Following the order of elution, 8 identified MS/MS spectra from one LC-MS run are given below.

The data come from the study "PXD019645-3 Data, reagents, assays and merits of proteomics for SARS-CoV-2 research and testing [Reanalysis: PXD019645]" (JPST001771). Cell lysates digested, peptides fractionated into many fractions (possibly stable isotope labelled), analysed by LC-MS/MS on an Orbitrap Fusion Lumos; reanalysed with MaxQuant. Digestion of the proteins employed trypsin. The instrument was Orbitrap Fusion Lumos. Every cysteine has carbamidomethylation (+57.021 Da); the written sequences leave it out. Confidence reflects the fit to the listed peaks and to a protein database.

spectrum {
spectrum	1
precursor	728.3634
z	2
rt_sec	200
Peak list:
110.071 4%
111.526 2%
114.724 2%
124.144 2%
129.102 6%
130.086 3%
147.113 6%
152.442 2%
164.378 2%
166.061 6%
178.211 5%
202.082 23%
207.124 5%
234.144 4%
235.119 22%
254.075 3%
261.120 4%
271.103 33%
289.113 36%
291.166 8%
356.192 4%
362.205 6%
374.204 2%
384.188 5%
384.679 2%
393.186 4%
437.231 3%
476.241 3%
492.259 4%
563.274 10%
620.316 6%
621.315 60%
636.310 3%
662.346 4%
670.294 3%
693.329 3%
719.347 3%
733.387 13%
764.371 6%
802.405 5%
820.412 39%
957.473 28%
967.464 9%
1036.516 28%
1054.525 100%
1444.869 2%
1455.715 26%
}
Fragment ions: 147.11: y1 +K | 234.14: y2 +S | 291.17: y3 +G | 362.21: y4 +A | 476.24: y5 +N | 563.27: y6 +S | 662.35: y7 +V | 733.39: y8 +A | 820.41: y9 +S | 957.47: y10 +H | 1054.53: y11 +P | 202.08: b2 +SN | 289.11: b3 +S | 636.31: b6 +LPH | 129.10: y1-18 | 130.09: y1-17 | 802.41: y9-18 | 1036.52: y11-18 | 271.10: b3-18 | 384.19: b4-18 | 261.12: a3 | 719.35: parent-18^2+ | 1455.72: parent | 207.12: int. PH-28 | 235.12: int. PH | 393.19: int. PHSA | 492.26: int. PHSAV | 110.07: immonium H
Candidate peptides: {"SNSLPHSAVSNAGSK": 0.99}
Chemical formula: C59H98N20O23 | Bond coverage: 13 of 14 | Precursor neutral mass: 1454.712 Da

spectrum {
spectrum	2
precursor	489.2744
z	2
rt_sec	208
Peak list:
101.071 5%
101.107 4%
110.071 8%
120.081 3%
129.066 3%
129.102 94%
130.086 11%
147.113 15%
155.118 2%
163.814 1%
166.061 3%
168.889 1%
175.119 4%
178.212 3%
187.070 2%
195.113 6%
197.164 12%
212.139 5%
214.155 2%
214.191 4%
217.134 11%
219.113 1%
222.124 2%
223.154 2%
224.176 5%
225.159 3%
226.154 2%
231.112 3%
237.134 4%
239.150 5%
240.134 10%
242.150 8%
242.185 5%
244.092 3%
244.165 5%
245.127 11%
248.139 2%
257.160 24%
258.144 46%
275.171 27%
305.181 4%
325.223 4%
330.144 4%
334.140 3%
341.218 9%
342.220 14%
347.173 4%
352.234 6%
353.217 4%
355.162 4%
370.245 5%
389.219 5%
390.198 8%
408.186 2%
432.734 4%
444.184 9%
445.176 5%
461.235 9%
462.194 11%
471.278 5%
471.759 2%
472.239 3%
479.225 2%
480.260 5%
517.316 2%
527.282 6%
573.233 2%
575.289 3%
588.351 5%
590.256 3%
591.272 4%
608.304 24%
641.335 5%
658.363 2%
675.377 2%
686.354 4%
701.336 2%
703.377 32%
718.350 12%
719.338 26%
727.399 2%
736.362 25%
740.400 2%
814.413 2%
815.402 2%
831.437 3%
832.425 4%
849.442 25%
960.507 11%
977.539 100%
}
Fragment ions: 147.11: y1 +K | 275.17: y2 +Q | 390.20: y3 +D | 461.24: y4 +A | 608.30: y5 +F | 736.36: y6 +Q | 849.44: y7 +I | 242.19: b2 +KI | 370.25: b3 +Q | 517.32: b4 +F | 588.35: b5 +A | 703.38: b6 +D | 831.44: b7 +Q | 129.10: y1-18 | 130.09: y1-17 | 257.16: y2-18 | 258.14: y2-17 | 591.27: y5-17 | 718.35: y6-18 | 719.34: y6-17 | 832.43: y7-17 | 224.18: b2-18 | 225.16: b2-17 | 352.23: b3-18 | 353.22: b3-17 | 686.35: b6-17 | 814.41: b7-17 | 101.11: a1 | 214.19: a2 | 675.38: a6 | 977.54: parent | 187.07: int. AD | 214.16: int. IQ-28 | 219.11: int. FA | 242.15: int. IQ | 244.09: int. DQ | 334.14: int. FAD | 347.17: int. QFA | 389.22: int. IQF | 101.07: immonium Q | 120.08: immonium F
Candidate peptides: {"KIQFADQK": 0.99}
Chemical formula: C44H72N12O13 | Bond coverage: 7 of 7 | Precursor neutral mass: 976.534 Da

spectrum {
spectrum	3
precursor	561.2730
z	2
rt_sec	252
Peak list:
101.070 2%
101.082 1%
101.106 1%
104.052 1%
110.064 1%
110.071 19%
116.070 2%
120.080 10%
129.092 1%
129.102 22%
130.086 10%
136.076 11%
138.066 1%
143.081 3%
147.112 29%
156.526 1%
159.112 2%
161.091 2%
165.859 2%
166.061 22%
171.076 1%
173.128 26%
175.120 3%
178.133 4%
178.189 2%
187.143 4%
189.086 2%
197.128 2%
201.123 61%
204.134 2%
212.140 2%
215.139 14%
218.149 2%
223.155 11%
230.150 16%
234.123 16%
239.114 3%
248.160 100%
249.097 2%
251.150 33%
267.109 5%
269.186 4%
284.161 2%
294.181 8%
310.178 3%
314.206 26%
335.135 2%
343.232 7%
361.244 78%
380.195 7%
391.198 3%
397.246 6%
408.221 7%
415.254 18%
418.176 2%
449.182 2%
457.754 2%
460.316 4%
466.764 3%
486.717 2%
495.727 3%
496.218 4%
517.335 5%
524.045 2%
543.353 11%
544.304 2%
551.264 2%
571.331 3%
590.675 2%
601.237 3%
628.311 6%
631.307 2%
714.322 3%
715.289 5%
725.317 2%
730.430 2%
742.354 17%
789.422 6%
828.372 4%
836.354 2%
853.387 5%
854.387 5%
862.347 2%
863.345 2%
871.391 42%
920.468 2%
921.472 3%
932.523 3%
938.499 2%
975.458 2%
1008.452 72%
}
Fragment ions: 147.11: y1 +K | 294.18: y2 +F | 408.22: y3 +N | 628.31: y5 +GY | 742.35: y6 +N | 871.39: y7 +E | 1008.45: y8 +H | 251.15: b2 +IH | 380.20: b3 +E | 551.26: b5 +NG | 714.32: b6 +Y | 828.37: b7 +N | 129.10: y1-18 | 130.09: y1-17 | 391.20: y3-17 | 725.32: y6-17 | 853.39: y7-18 | 495.73: y8-18^2+ | 496.22: y8-17^2+ | 223.16: a2 | 335.14: int. NGY | 449.18: int. NGYN | 101.11: immonium K | 110.07: immonium H | 120.08: immonium F | 136.08: immonium Y
Candidate peptides: {"IHENGYNFK": 0.99}
Chemical formula: C51H72N14O15 | Bond coverage: 8 of 8 | Precursor neutral mass: 1120.531 Da

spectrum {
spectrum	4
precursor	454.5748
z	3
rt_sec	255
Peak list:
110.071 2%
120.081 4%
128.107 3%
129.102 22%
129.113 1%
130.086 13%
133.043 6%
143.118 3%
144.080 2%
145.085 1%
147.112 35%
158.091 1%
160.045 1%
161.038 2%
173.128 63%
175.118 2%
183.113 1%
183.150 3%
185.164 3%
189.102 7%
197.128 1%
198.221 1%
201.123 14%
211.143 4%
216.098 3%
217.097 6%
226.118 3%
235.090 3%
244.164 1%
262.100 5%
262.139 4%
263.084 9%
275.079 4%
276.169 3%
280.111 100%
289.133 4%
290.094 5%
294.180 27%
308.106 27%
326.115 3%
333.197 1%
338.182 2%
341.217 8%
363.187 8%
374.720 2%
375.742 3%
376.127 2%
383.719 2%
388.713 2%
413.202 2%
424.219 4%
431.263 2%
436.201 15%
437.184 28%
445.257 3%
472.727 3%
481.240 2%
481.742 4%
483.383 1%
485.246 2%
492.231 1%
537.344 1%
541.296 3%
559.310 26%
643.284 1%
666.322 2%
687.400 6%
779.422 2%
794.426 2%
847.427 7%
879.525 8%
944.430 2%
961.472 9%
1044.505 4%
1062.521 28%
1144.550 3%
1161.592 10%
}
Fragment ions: 147.11: y1 +K | 262.14: y2 +D | 363.19: y3 +T | 559.31: y5 +PV | 687.40: y6 +K | 847.43: y7 +C | 424.22: y7^2+ | 961.47: y8 +N | 481.24: y8^2+ | 1062.52: y9 +T | 1161.59: y10 +V | 201.12: b2 +SL | 129.10: y1-18 | 130.09: y1-17 | 541.30: y5-18 | 472.73: y8-17^2+ | 1044.51: y9-18 | 1144.55: y10-17 | 183.11: b2-18 | 173.13: a2 | 376.13: int. TNC | 413.20: int. PVTD | 133.04: immonium C(cam)
Candidate peptides: {"SLVTNCKPVTDK": 0.99}
Chemical formula: C57H100N16O20S | Bond coverage: 9 of 11 | Precursor neutral mass: 1360.703 Da

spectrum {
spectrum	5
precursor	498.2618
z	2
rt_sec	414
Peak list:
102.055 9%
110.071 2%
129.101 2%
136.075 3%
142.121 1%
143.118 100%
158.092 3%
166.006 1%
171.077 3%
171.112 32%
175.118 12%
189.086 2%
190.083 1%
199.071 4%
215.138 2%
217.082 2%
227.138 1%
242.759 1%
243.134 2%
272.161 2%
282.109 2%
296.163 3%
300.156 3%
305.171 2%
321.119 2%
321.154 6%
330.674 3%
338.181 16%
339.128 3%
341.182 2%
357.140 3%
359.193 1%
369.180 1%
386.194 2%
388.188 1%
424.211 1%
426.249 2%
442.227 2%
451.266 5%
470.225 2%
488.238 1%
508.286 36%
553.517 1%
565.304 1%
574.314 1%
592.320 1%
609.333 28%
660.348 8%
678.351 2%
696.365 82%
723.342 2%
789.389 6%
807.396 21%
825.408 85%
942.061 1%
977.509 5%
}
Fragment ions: 175.12: y1 +R | 338.18: y2 +Y | 451.27: y3 +I | 508.29: y4 +G | 609.33: y5 +T | 305.17: y5^2+ | 696.37: y6 +S | 825.41: y7 +E | 171.11: b2 +GL | 300.16: b3 +E | 488.24: b5 +ST | 158.09: y1-17 | 321.15: y2-17 | 296.16: y5-18^2+ | 678.35: y6-18 | 807.40: y7-18 | 470.23: b5-18 | 143.12: a2 | 272.16: a3 | 171.08: int. ST-18 | 189.09: int. ST | 199.07: int. ES-18 | 215.14: int. LE-28 | 217.08: int. ES | 243.13: int. LE | 359.19: int. STGI | 102.06: immonium E | 136.08: immonium Y
Candidate peptides: {"GLESTGIYR": 0.99}
Chemical formula: C43H70N12O15 | Bond coverage: 7 of 8 | Precursor neutral mass: 994.509 Da

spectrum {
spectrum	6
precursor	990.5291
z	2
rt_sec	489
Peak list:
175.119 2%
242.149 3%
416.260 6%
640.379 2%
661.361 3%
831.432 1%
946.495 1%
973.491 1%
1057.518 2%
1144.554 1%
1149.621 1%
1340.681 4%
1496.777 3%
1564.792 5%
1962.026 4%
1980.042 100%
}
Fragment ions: 175.12: y1 +R | 416.26: y3 +LQ | 831.43: y7 | 1057.52: y9 +PE | 1144.55: y10 +S | 1340.68: y12 +PV | 1496.78: y13 +R | 242.15: b2 +LQ | 640.38: b5 +LER | 1149.62: b10 | 1564.79: b14 | 1980.04: parent
Candidate peptides: {"LQLERPVSPETQADLQR": 0.99}
Chemical formula: C84H142N26O29 | Bond coverage: 8 of 16 | Precursor neutral mass: 1979.044 Da

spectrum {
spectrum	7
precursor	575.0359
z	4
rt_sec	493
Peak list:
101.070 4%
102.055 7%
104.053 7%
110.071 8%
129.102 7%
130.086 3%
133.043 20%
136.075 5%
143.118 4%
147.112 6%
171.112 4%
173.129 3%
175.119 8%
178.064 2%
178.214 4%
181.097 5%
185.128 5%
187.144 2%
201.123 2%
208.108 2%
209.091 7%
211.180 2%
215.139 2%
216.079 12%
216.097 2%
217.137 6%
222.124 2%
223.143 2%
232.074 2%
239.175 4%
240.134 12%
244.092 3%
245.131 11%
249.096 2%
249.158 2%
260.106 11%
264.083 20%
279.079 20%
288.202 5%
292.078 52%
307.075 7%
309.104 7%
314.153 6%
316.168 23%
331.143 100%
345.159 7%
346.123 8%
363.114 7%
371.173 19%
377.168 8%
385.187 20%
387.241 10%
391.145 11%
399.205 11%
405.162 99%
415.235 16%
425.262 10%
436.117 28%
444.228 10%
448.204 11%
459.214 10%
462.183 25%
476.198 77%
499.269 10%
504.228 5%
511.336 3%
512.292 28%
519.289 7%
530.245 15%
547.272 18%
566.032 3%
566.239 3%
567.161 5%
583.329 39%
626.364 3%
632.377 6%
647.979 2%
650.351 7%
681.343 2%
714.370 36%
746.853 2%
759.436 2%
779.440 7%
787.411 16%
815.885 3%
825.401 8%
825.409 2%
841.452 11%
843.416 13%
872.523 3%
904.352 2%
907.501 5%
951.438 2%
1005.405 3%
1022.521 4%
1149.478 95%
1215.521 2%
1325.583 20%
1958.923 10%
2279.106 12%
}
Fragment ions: 147.11: y1 +K | 511.34: y4 +HVK | 626.36: y5 +D | 841.45: y7 +SQ | 681.34: y11^2+ | 746.85: y12^2+ +M | 1958.92: y16 | 129.10: y1-18 | 130.09: y1-17 | 208.11: b2-18 | 209.09: b2-17 | 650.35: b6-18 | 787.41: b7-18 | 1325.58: b11-18 | 101.07: a1 | 102.06: immonium E | 104.05: immonium M | 110.07: immonium H | 136.08: immonium Y
Candidate peptides: {"QPLTVEHMYEDISQDHVKK": 0.90}
Chemical formula: C100H157N27O33S | Bond coverage: 7 of 18 | Precursor neutral mass: 2296.114 Da

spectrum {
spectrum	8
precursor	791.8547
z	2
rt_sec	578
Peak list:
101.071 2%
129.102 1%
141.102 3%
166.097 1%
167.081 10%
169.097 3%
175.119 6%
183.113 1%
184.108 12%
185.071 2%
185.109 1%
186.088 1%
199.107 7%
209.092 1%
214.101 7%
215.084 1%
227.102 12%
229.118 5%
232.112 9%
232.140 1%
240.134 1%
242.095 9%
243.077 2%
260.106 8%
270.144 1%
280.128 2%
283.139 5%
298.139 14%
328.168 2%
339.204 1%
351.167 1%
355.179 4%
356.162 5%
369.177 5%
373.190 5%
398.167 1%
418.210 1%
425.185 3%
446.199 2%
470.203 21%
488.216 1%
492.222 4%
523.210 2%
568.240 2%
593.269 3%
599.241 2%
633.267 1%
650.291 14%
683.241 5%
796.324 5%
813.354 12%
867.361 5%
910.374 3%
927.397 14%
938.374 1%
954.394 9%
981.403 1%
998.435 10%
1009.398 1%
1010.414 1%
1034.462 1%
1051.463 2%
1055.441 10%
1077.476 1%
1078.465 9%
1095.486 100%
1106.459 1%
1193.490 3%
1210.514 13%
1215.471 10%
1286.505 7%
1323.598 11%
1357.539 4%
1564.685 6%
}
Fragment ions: 175.12: y1 +R | 492.22: y4 +GME | 593.27: y5 +T | 650.29: y6 +G | 813.35: y7 +Y | 927.40: y8 +N | 998.44: y9 +A | 1095.49: y10 +P | 1210.51: y11 +D | 1323.60: y12 +L | 260.11: b2 +QM | 373.19: b3 +L | 488.22: b4 +D | 633.27: y6-17 | 796.32: y7-17 | 910.37: y8-17 | 981.40: y9-17 | 1077.48: y10-18 | 1078.47: y10-17 | 1193.49: y11-17 | 242.10: b2-18 | 243.08: b2-17 | 355.18: b3-18 | 356.16: b3-17 | 470.20: b4-18 | 568.24: b5-17 | 101.07: a1 | 232.11: a2 | 141.10: int. PA-28 | 169.10: int. PA | 186.09: int. AN | 229.12: int. LD | 283.14: int. PAN | 398.17: int. DPAN | 446.20: int. PANY
Candidate peptides: {"QMLDPANYGTGMER": 0.99}
Chemical formula: C65H103N19O23S2 | Bond coverage: 10 of 13 | Precursor neutral mass: 1581.695 Da